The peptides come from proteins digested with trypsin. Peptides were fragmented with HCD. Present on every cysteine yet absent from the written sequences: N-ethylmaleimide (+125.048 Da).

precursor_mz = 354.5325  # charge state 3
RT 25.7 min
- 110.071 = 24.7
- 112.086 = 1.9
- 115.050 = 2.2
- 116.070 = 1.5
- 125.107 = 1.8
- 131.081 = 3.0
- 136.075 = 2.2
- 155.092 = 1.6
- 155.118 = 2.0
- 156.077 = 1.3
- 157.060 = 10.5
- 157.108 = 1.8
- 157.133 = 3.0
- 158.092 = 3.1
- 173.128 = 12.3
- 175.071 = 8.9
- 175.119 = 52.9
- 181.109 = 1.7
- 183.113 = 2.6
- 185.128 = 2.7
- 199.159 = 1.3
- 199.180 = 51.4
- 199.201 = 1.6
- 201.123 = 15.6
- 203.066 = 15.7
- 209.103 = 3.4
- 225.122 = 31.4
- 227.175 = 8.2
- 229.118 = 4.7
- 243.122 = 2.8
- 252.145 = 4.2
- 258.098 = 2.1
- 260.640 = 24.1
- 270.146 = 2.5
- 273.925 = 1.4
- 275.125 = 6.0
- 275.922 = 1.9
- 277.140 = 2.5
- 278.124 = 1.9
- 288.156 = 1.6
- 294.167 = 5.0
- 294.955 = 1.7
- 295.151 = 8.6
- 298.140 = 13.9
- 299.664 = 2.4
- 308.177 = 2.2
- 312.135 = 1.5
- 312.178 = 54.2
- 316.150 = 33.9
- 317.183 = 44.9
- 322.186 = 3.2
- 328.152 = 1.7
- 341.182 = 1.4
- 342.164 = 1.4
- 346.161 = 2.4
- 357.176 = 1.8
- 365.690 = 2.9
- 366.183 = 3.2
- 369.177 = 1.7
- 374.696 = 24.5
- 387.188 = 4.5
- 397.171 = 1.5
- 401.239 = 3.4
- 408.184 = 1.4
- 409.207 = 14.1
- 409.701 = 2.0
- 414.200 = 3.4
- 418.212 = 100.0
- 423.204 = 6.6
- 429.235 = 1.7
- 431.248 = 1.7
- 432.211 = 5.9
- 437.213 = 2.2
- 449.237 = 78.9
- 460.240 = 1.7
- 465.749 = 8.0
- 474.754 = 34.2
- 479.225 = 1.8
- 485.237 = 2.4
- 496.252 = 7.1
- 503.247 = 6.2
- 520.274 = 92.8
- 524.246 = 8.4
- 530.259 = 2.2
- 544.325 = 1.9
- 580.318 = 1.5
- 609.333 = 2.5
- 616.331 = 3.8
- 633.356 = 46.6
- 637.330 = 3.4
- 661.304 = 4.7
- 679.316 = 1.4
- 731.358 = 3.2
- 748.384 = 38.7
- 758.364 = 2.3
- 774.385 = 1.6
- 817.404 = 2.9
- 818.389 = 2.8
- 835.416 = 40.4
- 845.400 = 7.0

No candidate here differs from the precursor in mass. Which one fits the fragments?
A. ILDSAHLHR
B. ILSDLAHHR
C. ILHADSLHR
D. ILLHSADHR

Which one? B, ILSDLAHHR. Matched ions (b and y): 10 for A, 15 for B, 7 for C and 6 for D.

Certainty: confident, 99%
Peak assignments: y(7)++ (418.21) | y(4) (520.27) | y(3) (449.24) | y(2) (312.18) | y(1) (175.12) | a(2) (199.18) | y(5) (633.36) | y(5)++ (317.18) | y(7) (835.42) | y(6) (748.38) | y(8)++ (474.75) | internal LSD (316.15) | y(3)++ (225.12) | imm H (110.07) | y(6)++ (374.70) | y(4)++ (260.64) | internal SD (203.07) | internal LS (201.12) | y(7)-H2O++ (409.21) | internal LSD-H2O (298.14) | internal LS-CO (173.13) | internal SD-CO (175.07) | y(2)-NH3 (295.15) | b(2) (227.18) | y(8)-H2O++ (465.75) | y(4)-NH3 (503.25) | internal HH (275.13) | y(3)-NH3 (432.21) | y(2)-H2O (294.17) | internal DL (229.12) | internal SDLA (387.19) | y(5)-NH3 (616.33) | a(4) (401.24) | internal AH (209.10) | internal LAH (322.19) | y(6)-NH3 (731.36) | y(6)-NH3++ (366.18) | y(1)-NH3 (158.09) | internal LA-CO (157.13) | y(7)-H2O (817.40) | y(6)-H2O++ (365.69) | y(7)-NH3 (818.39) | internal LA (185.13) | internal LS-H2O (183.11) | internal AHH (346.16) | internal DLAH (437.21) | y(7)-NH3++ (409.70) | imm R-NH3 (112.09) | y(1)-H2O (157.11) | b(4) (429.24) | internal AH-CO (181.11)